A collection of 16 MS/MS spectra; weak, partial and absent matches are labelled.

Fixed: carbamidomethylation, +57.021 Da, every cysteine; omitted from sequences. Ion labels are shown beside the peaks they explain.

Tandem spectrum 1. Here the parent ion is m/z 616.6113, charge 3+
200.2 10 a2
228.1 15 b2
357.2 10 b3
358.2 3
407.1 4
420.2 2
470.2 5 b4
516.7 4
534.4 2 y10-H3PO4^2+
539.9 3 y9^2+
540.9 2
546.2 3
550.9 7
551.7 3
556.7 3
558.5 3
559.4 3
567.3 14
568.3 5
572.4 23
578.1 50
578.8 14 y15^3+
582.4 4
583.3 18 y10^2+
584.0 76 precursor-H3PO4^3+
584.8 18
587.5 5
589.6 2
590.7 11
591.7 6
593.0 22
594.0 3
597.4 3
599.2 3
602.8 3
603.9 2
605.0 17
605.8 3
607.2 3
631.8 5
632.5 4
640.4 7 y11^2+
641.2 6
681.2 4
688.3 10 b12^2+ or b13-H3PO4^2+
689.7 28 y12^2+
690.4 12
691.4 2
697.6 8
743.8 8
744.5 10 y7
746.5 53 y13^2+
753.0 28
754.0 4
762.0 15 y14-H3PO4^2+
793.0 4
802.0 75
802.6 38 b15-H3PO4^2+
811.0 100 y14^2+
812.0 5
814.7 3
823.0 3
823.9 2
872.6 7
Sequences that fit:
1. NLEIVNSS(+79.97)S(+79.97)PSSPTKK (prob. 35%)
2. NLEIVNS(+79.97)SS(+79.97)PSSPTKK (prob. 30%)
3. NLEIVNSSS(+79.97)PSS(+79.97)PTKK (prob. 5%)
4. NLEIVNSS(+79.97)SPSS(+79.97)PTKK (prob. 5%)
The fragments leave the site open.
Precursor neutral mass: 1846.812 Da

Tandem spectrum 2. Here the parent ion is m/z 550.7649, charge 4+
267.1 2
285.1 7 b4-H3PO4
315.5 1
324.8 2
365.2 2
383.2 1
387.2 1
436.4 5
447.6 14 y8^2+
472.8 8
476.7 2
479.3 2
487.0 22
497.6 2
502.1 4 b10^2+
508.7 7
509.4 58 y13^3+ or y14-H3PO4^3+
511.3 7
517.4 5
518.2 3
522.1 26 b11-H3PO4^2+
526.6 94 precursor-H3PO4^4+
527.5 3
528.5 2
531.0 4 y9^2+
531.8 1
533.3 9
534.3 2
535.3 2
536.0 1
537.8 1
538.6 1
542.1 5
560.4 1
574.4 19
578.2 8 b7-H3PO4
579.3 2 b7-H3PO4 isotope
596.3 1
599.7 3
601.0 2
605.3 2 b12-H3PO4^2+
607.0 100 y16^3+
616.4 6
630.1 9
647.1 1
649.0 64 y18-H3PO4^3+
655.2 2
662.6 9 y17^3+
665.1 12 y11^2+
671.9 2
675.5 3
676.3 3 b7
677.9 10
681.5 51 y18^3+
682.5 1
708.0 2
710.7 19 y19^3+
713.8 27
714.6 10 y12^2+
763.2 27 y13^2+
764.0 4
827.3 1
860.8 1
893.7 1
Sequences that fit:
1. ASGS(+79.97)PPVPVMHS(+79.97)PPRPVTVK (prob. 65%)
2. AS(+79.97)GSPPVPVMHS(+79.97)PPRPVTVK (prob. 30%)
The fragments leave the site open.
Precursor neutral mass: 2199.030 Da

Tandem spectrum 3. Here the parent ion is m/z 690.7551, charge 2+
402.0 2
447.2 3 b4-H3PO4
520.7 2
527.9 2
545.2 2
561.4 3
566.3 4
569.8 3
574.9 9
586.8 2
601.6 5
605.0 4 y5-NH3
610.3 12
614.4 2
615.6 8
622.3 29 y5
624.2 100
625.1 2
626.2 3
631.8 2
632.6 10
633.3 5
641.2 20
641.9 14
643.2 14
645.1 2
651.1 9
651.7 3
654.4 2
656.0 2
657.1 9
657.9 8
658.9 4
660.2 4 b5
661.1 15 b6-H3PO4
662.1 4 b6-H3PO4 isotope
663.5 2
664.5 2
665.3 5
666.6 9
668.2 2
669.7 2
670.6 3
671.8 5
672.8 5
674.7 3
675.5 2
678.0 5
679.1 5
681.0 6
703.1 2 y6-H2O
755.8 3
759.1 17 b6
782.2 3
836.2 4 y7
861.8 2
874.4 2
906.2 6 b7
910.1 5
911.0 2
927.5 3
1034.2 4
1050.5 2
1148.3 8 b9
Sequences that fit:
1. FTS(+79.97)EDVM(+15.99)QNVD (prob. 60%)
2. FT(+79.97)SEDVM(+15.99)QNVD (prob. 35%)
The fragments leave the site open.
Precursor neutral mass: 1379.496 Da

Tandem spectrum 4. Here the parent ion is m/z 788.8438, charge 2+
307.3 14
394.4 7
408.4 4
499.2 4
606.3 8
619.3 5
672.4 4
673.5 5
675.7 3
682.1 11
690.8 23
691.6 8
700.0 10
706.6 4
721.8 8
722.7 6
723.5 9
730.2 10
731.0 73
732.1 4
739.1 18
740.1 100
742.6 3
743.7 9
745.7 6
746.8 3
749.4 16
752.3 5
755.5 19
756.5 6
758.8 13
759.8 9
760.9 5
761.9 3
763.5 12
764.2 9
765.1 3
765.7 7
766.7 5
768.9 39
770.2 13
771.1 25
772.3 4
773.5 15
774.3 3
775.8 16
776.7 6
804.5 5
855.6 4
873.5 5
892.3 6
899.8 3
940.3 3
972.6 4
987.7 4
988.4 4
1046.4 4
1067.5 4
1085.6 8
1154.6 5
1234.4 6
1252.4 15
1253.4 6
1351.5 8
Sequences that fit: no confident match
Precursor neutral mass: 1575.673 Da

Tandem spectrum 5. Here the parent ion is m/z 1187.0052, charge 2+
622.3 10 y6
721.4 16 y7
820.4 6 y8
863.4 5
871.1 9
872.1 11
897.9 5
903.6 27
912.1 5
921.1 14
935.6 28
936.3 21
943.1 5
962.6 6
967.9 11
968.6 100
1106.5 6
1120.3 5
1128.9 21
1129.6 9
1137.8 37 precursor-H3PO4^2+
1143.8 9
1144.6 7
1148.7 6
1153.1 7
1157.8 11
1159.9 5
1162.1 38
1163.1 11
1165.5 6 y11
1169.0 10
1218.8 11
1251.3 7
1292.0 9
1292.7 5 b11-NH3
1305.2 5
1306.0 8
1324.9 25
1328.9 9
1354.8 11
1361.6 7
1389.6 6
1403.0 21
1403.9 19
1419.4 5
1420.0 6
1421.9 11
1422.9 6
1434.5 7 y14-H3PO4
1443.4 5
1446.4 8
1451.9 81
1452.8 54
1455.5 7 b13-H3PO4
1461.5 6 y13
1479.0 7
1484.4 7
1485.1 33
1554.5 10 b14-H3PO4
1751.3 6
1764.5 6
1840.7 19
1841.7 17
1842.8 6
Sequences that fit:
1. VFTYDNTAS(+79.97)ETDEVVETSTGK (prob. 45%)
2. VFT(+79.97)YDNTASETDEVVETSTGK (prob. 20%)
3. VFTYDNTASET(+79.97)DEVVETSTGK (prob. 15%)
4. VFTYDNT(+79.97)ASETDEVVETSTGK (prob. 5%)
The fragments leave the site open.
Precursor neutral mass: 2371.996 Da

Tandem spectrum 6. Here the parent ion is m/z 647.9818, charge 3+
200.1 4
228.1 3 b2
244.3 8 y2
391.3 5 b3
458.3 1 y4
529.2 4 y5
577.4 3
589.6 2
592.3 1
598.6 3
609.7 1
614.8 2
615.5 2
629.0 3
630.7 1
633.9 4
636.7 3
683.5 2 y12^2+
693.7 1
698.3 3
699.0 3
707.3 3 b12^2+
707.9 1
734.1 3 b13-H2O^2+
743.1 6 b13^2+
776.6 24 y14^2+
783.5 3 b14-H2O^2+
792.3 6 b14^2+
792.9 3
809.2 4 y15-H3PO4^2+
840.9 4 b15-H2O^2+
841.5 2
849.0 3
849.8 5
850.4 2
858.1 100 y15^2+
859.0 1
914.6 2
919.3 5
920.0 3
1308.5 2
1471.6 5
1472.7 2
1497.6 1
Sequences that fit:
1. NLYGEVIGT(+79.97)RTEAVDPK (prob. 65%)
2. NLYGEVIGTRT(+79.97)EAVDPK (prob. 35%)
The fragments leave the site open.
Precursor neutral mass: 1940.924 Da

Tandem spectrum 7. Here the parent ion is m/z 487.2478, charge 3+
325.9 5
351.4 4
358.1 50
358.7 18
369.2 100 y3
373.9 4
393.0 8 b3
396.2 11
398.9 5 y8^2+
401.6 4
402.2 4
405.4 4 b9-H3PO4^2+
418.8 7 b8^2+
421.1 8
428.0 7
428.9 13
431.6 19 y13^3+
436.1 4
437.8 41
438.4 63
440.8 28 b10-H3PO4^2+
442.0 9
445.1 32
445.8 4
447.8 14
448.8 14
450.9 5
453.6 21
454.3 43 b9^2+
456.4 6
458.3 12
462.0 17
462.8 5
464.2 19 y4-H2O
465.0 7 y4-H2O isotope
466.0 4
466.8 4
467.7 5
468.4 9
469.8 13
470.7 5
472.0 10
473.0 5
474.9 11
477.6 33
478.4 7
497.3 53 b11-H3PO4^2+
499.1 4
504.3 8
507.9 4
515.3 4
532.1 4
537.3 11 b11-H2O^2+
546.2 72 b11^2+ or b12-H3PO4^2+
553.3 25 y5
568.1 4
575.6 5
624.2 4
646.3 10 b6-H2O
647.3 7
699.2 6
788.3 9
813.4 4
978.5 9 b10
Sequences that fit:
1. S(+79.97)PKPSSATAALPPR (prob. 90%)
Explained intensity: 44%
Precursor neutral mass: 1458.722 Da

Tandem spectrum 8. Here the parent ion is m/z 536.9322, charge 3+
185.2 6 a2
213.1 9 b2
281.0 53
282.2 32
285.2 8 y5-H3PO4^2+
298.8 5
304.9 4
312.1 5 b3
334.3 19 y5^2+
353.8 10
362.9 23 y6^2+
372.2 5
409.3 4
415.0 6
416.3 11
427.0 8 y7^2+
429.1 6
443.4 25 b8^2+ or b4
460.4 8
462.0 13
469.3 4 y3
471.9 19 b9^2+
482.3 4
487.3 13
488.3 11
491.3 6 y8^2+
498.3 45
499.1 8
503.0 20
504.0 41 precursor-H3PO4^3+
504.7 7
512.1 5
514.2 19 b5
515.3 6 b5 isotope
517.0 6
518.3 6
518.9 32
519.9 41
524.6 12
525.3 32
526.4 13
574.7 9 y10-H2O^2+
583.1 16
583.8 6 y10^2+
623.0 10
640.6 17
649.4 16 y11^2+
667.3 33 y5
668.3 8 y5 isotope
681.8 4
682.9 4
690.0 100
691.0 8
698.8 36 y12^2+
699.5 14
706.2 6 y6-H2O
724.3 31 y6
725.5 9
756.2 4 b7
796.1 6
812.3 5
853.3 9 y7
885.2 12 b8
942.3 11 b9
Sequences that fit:
1. IVVMANQEGPTIT(+79.97)R (prob. 65%)
2. IVVMANQEGPT(+79.97)ITR (prob. 30%)
The fragments leave the site open.
Precursor neutral mass: 1607.775 Da

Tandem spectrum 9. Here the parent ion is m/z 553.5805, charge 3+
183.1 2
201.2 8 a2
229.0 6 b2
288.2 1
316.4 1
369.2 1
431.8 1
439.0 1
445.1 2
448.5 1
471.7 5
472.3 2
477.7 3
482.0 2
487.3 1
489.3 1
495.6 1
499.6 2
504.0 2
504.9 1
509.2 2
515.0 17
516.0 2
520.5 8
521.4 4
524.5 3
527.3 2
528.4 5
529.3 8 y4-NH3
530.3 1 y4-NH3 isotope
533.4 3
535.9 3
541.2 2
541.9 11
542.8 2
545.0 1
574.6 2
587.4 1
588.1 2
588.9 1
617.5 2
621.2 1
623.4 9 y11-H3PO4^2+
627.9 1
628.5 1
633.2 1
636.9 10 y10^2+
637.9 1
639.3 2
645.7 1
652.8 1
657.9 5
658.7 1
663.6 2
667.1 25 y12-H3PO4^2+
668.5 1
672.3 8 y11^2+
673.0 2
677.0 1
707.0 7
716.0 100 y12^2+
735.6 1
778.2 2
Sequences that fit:
1. DLSAS(+79.97)QDSTKEELR (prob. 65%)
2. DLSASQDS(+79.97)TKEELR (prob. 15%)
3. DLSASQDST(+79.97)KEELR (prob. 5%)
The fragments leave the site open.
Precursor neutral mass: 1657.720 Da

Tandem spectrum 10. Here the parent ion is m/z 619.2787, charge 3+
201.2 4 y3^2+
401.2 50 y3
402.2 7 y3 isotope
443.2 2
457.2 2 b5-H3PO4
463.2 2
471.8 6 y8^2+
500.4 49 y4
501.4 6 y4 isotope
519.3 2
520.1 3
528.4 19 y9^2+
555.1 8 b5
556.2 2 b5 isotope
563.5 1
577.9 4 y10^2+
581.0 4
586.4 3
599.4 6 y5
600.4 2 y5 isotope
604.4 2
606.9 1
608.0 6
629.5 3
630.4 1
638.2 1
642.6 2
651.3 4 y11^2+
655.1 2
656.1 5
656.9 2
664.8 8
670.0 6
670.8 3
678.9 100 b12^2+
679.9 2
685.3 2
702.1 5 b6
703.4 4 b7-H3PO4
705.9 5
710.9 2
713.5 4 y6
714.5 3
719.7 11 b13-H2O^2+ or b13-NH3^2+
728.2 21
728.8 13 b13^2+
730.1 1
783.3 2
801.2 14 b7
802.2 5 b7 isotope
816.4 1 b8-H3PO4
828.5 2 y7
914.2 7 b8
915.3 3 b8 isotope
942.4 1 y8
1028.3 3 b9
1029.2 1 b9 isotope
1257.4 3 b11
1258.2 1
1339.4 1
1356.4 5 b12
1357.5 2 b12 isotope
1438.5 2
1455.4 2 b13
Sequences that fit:
1. SNS(+79.97)GEFVLNDNVVPER (prob. 55%)
2. S(+79.97)NSGEFVLNDNVVPER (prob. 45%)
The fragments leave the site open.
Precursor neutral mass: 1854.814 Da

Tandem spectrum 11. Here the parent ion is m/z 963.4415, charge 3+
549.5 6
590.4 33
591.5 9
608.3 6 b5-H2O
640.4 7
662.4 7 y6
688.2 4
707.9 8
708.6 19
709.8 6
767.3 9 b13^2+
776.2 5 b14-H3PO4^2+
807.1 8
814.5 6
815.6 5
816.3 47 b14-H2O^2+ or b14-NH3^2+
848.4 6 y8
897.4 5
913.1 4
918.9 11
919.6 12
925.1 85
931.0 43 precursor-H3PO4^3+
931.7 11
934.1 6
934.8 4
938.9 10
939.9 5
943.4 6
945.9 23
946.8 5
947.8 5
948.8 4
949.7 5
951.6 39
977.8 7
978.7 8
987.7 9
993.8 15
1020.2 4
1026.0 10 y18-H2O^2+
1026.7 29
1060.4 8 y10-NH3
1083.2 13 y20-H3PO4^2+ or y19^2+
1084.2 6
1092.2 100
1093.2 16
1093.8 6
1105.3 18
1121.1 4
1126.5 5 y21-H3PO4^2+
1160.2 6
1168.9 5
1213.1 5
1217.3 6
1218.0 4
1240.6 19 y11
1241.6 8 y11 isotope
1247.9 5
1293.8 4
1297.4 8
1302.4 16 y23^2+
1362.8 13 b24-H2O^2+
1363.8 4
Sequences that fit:
1. ERPRSPPTNSLS(+79.97)MDYQTADSESVLK (prob. 45%)
2. ERPRS(+79.97)PPTNSLSMDYQTADSESVLK (prob. 25%)
3. ERPRSPPTNS(+79.97)LSMDYQTADSESVLK (prob. 15%)
The fragments leave the site open.
Precursor neutral mass: 2887.303 Da

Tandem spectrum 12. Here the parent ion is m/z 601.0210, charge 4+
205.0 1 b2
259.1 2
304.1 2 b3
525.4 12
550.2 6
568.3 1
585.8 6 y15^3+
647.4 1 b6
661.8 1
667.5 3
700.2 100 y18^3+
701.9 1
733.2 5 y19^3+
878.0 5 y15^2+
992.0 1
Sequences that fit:
1. GFVPFVPGS(+79.97)PTERSSHDLS(+79.97)KP (prob. 20%)
2. GFVPFVPGS(+79.97)PTERSS(+79.97)HDLSKP (prob. 20%)
3. GFVPFVPGS(+79.97)PTERS(+79.97)SHDLSKP (prob. 20%)
4. GFVPFVPGS(+79.97)PT(+79.97)ERSSHDLSKP (prob. 5%)
The fragments leave the site open.
Precursor neutral mass: 2400.055 Da

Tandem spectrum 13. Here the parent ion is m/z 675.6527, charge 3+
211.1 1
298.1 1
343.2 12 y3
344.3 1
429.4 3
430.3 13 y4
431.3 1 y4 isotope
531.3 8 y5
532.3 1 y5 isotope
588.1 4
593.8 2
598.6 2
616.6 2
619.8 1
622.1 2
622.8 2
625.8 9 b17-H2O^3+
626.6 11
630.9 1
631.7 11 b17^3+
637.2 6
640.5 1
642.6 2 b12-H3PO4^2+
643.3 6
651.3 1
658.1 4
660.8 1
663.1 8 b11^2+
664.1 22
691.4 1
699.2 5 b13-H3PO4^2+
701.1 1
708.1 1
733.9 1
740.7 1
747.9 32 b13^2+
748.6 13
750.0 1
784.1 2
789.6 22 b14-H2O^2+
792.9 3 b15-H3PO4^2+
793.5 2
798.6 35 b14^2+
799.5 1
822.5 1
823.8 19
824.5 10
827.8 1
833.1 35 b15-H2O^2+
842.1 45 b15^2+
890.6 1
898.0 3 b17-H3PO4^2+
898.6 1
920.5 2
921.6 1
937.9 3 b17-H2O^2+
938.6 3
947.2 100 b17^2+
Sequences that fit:
1. HQPLHSLSS(+79.97)QEGLTSPIN (prob. 35%)
2. HQPLHS(+79.97)LSSQEGLTSPIN (prob. 30%)
3. HQPLHSLS(+79.97)SQEGLTSPIN (prob. 25%)
The fragments leave the site open.
Precursor neutral mass: 2023.936 Da

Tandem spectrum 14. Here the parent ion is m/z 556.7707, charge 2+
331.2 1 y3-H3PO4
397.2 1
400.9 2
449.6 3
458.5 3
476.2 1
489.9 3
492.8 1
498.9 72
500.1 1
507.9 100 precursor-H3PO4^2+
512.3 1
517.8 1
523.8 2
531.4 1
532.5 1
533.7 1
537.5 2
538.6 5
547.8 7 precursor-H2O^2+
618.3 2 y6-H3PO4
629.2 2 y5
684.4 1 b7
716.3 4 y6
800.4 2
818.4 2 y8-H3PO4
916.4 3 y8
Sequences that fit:
1. VPSLSSLS(+79.97)SR (prob. 45%)
2. VPSLSSLSS(+79.97)R (prob. 40%)
The fragments leave the site open.
Precursor neutral mass: 1111.527 Da

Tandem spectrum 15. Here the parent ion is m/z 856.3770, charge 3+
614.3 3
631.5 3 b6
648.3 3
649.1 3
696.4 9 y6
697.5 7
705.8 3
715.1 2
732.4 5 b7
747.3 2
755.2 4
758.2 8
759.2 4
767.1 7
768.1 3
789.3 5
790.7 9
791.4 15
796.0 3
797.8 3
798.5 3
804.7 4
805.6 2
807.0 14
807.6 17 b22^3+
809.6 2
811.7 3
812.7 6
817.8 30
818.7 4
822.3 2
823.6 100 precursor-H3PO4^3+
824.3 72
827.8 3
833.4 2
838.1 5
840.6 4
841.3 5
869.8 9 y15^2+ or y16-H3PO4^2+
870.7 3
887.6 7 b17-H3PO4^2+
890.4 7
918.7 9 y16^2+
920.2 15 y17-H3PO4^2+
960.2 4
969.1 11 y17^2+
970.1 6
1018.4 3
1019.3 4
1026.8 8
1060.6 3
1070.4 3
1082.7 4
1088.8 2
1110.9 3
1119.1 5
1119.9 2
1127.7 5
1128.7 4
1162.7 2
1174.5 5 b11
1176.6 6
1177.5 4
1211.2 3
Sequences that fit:
1. SKDSNVTPDDDVSGMRS(+79.97)PSAFFK (prob. 75%)
2. SKDSNVTPDDDVS(+79.97)GMRSPSAFFK (prob. 10%)
3. SKDSNVTPDDDVSGMRSPS(+79.97)AFFK (prob. 10%)
The fragments leave the site open.
Precursor neutral mass: 2566.109 Da

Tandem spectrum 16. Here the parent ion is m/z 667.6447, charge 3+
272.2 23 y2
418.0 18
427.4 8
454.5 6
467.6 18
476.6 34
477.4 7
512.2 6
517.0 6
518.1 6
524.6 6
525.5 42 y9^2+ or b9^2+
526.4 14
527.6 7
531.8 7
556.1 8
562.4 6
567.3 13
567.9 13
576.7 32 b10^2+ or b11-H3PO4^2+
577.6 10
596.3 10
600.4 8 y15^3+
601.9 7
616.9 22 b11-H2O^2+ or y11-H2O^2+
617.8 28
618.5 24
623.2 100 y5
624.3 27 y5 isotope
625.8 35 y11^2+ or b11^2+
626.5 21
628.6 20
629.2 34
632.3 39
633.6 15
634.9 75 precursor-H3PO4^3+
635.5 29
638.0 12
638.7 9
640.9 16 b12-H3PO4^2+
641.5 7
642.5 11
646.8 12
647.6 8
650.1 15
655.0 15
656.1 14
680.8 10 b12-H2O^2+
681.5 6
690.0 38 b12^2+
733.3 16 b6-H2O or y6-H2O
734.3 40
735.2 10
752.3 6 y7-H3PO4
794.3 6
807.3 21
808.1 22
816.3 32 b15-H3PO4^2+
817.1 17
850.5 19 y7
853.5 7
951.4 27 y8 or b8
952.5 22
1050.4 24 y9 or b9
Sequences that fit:
1. SDRKS(+79.97)PTVVTVQPSS(+79.97)PR (prob. 35%)
2. SDRKSPT(+79.97)VVTVQPSS(+79.97)PR (prob. 20%)
3. SDRKSPTVVT(+79.97)VQPSS(+79.97)PR (prob. 15%)
4. S(+79.97)DRKSPTVVTVQPSS(+79.97)PR (prob. 10%)
The fragments leave the site open.
Precursor neutral mass: 1999.912 Da

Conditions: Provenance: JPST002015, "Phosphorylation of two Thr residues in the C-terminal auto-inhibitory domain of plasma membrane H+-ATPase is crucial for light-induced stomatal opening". Biological source: Arabidopsis thaliana. Guard cell protoplasts stopped with TCA; urea lysis, reduction/alkylation, Lys-C/trypsin digestion, phosphopeptide enrichment by HAMMOC (lactic acid-modified titania); nanoLC-MS/MS on C18, LTQ-Orbitrap, DDA top-10. Proteins were subjected to digestion with trypsin. Measured on LTQ Orbitrap. Fragment tolerance: 0.5 m/z.